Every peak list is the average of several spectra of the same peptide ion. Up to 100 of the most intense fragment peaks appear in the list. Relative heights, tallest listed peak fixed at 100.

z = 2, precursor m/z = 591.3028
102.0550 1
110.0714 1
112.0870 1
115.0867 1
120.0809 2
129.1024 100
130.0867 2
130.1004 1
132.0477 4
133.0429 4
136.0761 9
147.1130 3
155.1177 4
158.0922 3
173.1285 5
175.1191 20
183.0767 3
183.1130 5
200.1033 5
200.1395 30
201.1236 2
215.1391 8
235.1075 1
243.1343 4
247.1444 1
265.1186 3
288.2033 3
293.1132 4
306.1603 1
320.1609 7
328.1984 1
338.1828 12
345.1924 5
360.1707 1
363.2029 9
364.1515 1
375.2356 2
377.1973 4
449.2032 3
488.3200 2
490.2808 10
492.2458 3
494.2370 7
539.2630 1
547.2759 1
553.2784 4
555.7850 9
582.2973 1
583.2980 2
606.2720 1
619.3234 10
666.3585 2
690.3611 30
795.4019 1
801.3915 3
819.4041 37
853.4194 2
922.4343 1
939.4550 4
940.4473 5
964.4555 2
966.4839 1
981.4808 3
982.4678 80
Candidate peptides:
#1 AKYEAELAMR (99%)
PTMs: none
Formula: C51H84N14O16S
Calculated monoisotopic mass: 1180.5910 Da
Share of listed intensity explained: 59%
Residues the ladder does not order: none
Explained peaks: 102.0550: immonium E, 112.0870: immonium R-NH3, 136.0761: immonium Y, 158.0922: y1-NH3, 175.1191: y1, 183.1130: b2-NH3, 200.1395: b2, 215.1391: int EL-CO, 243.1343: int EL, 265.1186: int YE-CO, 293.1132: int YE, 306.1603: y2, 345.1924: b3-H2O, 360.1707: y3-NH3, 363.2029: b3, 364.1515: int YEA, 377.1973: y3, 490.2808: y4, 492.2458: b4, 547.2759: y9-NH3 2+, 555.7850: y9 2+, 582.2973: prec-H2O 2+, 619.3234: y5, 690.3611: y6, 801.3915: y7-H2O, 819.4041: y7, 964.4555: y8-H2O, 982.4678: y8

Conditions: The sample was prepared from Homo sapiens. The experiment used HCD for fragmentation.